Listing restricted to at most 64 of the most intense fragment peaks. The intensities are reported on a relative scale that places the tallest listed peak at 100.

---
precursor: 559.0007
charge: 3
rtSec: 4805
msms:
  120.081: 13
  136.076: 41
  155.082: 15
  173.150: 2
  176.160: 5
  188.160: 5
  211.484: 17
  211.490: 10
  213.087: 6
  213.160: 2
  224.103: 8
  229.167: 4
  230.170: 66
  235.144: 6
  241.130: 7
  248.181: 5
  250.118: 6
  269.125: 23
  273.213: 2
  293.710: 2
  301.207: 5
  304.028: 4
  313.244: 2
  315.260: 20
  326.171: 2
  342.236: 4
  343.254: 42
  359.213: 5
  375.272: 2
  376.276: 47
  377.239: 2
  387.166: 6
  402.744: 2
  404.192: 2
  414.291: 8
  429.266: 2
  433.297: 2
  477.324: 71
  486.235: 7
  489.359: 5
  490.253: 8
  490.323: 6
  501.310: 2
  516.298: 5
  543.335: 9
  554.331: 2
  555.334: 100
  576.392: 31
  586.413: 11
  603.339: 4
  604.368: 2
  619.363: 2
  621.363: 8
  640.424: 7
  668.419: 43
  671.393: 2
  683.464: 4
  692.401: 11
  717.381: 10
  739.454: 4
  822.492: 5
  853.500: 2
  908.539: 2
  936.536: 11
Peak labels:
y1	376.28
y2	477.32
y3	576.39
y4	739.45
y5	853.50
b1	343.25
b3	555.33
b4	668.42
b6	822.49
b7	936.54
a1	315.26
a4	640.42
a7	908.54
internal PG	155.08
internal PD	213.09
internal PGN	269.13
internal PDL	326.17
imm(Y)	136.08
tag ion	230.17
Call: [+229.1629]-LPDLPGNYVTK[+229.1629]
Match confidence: 99%
Also possible: none in contention
Formula: C72[13C]8H129N15[15N]2O21 | Theoretical neutral mass: 1673.9758 Da | Mass error: +2.7 ppm | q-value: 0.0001 | Order taken from the database: P2-D3, P5-G6

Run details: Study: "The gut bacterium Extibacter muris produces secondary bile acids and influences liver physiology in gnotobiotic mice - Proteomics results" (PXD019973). The sample material stems from Mus musculus. The sample: material: liver. For digestion, trypsin was used. Measured on Q Exactive HF.